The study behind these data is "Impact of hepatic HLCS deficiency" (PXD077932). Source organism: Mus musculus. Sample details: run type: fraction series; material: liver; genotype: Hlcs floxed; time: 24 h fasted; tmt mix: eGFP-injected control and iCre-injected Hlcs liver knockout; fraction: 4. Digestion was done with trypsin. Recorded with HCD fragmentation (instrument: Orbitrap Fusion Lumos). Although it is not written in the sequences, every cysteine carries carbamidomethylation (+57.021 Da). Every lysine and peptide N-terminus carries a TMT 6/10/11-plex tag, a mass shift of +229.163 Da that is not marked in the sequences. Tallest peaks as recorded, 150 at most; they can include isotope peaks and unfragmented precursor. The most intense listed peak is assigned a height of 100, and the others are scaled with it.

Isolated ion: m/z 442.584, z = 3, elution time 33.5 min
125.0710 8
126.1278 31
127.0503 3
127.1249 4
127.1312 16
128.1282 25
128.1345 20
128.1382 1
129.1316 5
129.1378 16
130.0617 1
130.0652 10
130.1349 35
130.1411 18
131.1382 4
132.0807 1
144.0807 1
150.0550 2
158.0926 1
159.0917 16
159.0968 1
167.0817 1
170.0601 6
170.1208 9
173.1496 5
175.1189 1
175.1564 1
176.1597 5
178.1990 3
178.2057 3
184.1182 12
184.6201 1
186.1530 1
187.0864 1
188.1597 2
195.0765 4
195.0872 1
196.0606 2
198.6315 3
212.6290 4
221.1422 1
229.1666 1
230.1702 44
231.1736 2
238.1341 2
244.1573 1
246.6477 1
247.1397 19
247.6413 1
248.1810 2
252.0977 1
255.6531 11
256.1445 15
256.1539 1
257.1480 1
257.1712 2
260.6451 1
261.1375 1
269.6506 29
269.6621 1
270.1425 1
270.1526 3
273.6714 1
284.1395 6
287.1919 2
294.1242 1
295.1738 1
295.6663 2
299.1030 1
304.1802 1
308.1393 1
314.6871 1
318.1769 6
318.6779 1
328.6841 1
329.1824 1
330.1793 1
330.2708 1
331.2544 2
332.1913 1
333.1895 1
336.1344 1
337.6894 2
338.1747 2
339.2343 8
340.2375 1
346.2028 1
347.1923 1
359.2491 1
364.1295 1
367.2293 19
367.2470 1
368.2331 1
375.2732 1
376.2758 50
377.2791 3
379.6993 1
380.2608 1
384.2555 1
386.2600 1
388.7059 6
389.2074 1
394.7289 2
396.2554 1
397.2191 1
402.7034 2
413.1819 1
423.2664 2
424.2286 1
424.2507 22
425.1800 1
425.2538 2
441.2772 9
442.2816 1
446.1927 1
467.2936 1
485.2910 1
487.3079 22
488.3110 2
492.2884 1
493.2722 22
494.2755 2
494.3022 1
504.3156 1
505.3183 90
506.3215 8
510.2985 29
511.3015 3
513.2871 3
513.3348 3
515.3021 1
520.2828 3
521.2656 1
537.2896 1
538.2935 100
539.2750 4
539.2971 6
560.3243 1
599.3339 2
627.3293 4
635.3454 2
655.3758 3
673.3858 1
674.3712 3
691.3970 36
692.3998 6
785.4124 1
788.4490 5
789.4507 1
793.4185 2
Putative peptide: HGNPWEK (99%)
Mods: only the fixed ones | Chemical formula: C55[13C]8H94N14[15N]2O15 | Monoisotopic mass: 1324.7294 Da | Intensity explained: 77% | Cleavages seen: 6 of 6 | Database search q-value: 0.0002 | Protein: Glycogen phosphorylase, liver form (Pygl, Q9ET01) | Position in protein: 186-192 | Order not fixed by the main ion series: none
Interpreted peaks:
| m/z | ion |
|---|---|
| 376.2758 | y1 |
| 505.3183 | y2 |
| 691.3970 | y3 |
| 346.2028 | y3++ |
| 788.4490 | y4 |
| 394.7289 | y4++ |
| 367.2293 | b1 |
| 184.1182 | b1++ |
| 424.2507 | b2 |
| 212.6290 | b2++ |
| 538.2935 | b3 |
| 269.6506 | b3++ |
| 635.3454 | b4 |
| 318.1769 | b4++ |
| 359.2491 | y1-NH3 |
| 487.3079 | y2-H2O |
| 244.1573 | y2-H2O++ |
| 673.3858 | y3-H2O |
| 674.3712 | y3-NH3 |
| 337.6894 | y3-NH3++ |
| 520.2828 | b3-H2O |
| 521.2656 | b3-NH3 |
| 260.6451 | b3-H2O++ |
| 261.1375 | b3-NH3++ |
| 402.7034 | b5-NH3++ |
| 339.2343 | a1 |
| 396.2554 | a2 |
| 510.2985 | a3 |
| 256.1445 | int. PW-CO |
| 284.1395 | int. PW |
| 413.1819 | int. PWE |
| 159.0917 | W immonium |
| 230.1702 | tag ion |
| 126.1278 | tag reporter |
| 127.1249 | tag reporter |
| 127.1312 | tag reporter |
| 128.1282 | tag reporter |
| 128.1345 | tag reporter |
| 128.1382 | tag reporter |
| 129.1316 | tag reporter |
| 129.1378 | tag reporter |
| 130.1349 | tag reporter |
| 130.1411 | tag reporter |
| 131.1382 | tag reporter |
| 184.6201 | b1++ 13C |
| 231.1736 | tag ion 13C |
| 257.1480 | int. PW-CO 13C |
| 270.1526 | b3++ 13C |
| 318.6779 | b4++ 13C |
| 340.2375 | a1 13C |
| 368.2331 | b1 13C |
| 377.2791 | y1 13C |
| 425.2538 | b2 13C |
| 488.3110 | y2-H2O 13C |
| 506.3215 | y2 13C |
| 511.3015 | a3 13C |
| 539.2971 | b3 13C |
| 692.3998 | y3 13C |
| 789.4507 | y4 13C |